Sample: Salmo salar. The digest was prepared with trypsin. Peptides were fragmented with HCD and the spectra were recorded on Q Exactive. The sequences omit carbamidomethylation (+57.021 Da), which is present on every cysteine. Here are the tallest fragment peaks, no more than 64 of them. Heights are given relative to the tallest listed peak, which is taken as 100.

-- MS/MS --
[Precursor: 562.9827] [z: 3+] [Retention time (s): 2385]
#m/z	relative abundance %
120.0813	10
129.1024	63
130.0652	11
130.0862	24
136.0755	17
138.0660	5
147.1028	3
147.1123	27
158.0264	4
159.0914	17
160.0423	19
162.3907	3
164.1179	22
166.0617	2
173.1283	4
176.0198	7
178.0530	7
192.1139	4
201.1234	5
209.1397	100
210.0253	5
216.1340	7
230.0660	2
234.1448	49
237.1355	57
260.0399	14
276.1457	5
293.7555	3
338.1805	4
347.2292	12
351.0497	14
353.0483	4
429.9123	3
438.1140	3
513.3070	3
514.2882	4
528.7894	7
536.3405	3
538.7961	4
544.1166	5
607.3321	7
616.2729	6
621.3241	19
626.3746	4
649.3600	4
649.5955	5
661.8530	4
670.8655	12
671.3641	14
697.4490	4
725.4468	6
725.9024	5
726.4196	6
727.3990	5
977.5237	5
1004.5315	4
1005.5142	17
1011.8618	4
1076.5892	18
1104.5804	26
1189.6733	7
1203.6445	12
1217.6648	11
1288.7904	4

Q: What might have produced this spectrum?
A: HVTYDLGRLWVISK (confidence 0.99)

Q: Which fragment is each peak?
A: 147.1123 [y(1)] | 234.1448 [y(2)] | 347.2292 [y(3)] | 536.3405 [y(9) 2+] | 725.9024 [y(12) 2+] | 237.1355 [b(2)] | 338.1805 [b(3)] | 616.2729 [b(5)] | 621.3241 [b(10) 2+] | 670.8655 [b(11) 2+] | 727.3990 [b(12) 2+] | 129.1024 [y(1)-H2O] | 130.0862 [y(1)-NH3] | 216.1340 [y(2)-H2O] | 661.8530 [b(11)-H2O 2+] | 209.1397 [a(2)] | 173.1283 [internal VT-CO] | 201.1234 [internal VT] | 136.0755 [Y immonium] | 159.0914 [W immonium] | 671.3641 [b(11) 2+ isotope]